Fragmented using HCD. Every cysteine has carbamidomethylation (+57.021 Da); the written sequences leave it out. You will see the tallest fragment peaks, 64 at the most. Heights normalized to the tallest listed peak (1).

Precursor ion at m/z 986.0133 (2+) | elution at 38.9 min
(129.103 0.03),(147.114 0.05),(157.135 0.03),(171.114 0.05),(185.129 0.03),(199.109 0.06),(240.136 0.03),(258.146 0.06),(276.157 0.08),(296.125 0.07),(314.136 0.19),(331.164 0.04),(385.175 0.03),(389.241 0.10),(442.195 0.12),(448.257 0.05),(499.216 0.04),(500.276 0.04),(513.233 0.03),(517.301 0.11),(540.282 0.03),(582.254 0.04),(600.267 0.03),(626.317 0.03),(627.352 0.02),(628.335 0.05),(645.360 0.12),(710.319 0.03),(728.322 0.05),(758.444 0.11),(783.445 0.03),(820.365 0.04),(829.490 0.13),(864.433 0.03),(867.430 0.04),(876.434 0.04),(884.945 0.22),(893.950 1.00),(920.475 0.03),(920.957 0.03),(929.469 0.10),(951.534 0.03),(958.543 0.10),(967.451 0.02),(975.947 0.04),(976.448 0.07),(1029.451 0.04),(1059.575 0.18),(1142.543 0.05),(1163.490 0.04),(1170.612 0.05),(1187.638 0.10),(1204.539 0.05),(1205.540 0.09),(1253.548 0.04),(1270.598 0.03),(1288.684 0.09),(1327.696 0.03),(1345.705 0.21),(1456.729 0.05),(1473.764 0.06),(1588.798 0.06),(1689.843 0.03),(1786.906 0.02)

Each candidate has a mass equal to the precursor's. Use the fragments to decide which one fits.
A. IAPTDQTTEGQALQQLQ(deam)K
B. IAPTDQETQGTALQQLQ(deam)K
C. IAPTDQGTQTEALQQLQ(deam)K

C
The b and y ions that match come to 17 for A, 17 for B and 20 for C.

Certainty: confident, 99%
Matched peaks:
| m/z | ion |
|---|---|
| 893.950 | y16++ |
| 884.945 | y16-H2O++ |
| 1345.705 | y12 |
| 314.136 | internal PTD |
| 1059.575 | y9 |
| 829.490 | y7 |
| 442.195 | internal PTDQ |
| 645.360 | y5 |
| 517.301 | y4 |
| 758.444 | y6 |
| 389.241 | y3 |
| 929.469 | y17++ |
| 1187.638 | y10 |
| 1288.684 | y11 |
| 276.157 | y2 |
| 296.125 | internal PTD-H2O |
| 1588.798 | y14 |
| 199.109 | internal PT |
| 258.146 | y2-H2O |
| 1473.764 | y13 |
| 628.335 | y5-NH3 |
| 1456.729 | y13-NH3 |
| 147.114 | y1 |
| 171.114 | internal PT-CO |
| 1170.612 | y10-NH3 |
| 1142.543 | b11 |
| 331.164 | internal TQT |
| 500.276 | y4-NH3 |
| 499.216 | internal PTDQG |
| 385.175 | internal APTD |
| 185.129 | b2 |
| 600.267 | internal PTDQGT |
| 129.103 | y1-H2O |
| 626.317 | b6 |
| 157.135 | a2 |
| 920.957 | y17-NH3++ |
| 1327.696 | y12-H2O |
| 1689.843 | y15 |
| 1786.906 | y16 |